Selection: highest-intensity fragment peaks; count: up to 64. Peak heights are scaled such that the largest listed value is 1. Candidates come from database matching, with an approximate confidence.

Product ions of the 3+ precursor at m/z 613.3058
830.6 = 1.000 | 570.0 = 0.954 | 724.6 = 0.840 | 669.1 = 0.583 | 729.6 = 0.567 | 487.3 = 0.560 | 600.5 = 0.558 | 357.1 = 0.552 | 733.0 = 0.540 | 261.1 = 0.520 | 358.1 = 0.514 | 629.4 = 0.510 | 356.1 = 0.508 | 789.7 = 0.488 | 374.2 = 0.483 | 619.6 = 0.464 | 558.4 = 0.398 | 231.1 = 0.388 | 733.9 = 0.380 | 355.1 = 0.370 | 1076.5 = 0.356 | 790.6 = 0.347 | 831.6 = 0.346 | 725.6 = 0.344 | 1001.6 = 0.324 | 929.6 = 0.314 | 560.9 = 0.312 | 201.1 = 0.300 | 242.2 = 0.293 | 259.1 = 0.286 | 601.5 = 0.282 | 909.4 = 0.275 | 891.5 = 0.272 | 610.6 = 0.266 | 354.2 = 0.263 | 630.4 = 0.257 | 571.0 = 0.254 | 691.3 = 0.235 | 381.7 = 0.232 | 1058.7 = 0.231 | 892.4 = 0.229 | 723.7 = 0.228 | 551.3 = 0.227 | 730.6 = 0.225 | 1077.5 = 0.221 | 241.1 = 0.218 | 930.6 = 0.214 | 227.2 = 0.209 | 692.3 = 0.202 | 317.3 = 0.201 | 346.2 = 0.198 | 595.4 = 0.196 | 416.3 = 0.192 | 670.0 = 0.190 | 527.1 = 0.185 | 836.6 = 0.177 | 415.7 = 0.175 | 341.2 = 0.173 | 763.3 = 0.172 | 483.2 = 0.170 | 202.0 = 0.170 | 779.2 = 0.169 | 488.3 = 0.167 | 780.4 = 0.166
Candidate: AM[Oxidation]SNMGTAEVTEILINK, probability 0.60; alternatively AMSNM[Oxidation]GTAEVTEILINK, probability 0.35
The fragments leave the site open.
Protein: Transcription termination factor Rho (rho, B8I1N0)
Protein's organism: Ruminiclostridium cellulolyticum
Measured neutral mass: 1836.896 Da
Matched peaks (top candidate): 201.1 b2-H2O, 261.1 y2, 374.2 y3, 381.7 b8-H2O++, 487.3 y4, 488.3 y4 13C, 551.3 b5, 600.5 y5, 601.5 y5 13C, 691.3 b7-H2O, 729.6 y6, 730.6 y6 13C, 733.0 b14++, 763.3 b8-NH3, 789.7 b15++, 830.6 y7, 831.6 y7 13C, 909.4 b9, 929.6 y8, 930.6 y8 13C, 1058.7 y9

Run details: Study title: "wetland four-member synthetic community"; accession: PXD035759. Sample details: organism: Ruminiclostridium cellulolyticum + Desulfovibrio vulgaris + Methanospirillum hungatei + Methanosaeta concilii; strain: H10 + Hildenborough + JF-1 + GP6; material: cells (quad-culture cell pellet); medium: modified VM medium with 10 g/L cellulose. The sample was digested using trypsin. MS instrument: LTQ Orbitrap Elite | fragmentation: HCD. Low-resolution MS/MS; allow 0.5 m/z on fragment masses.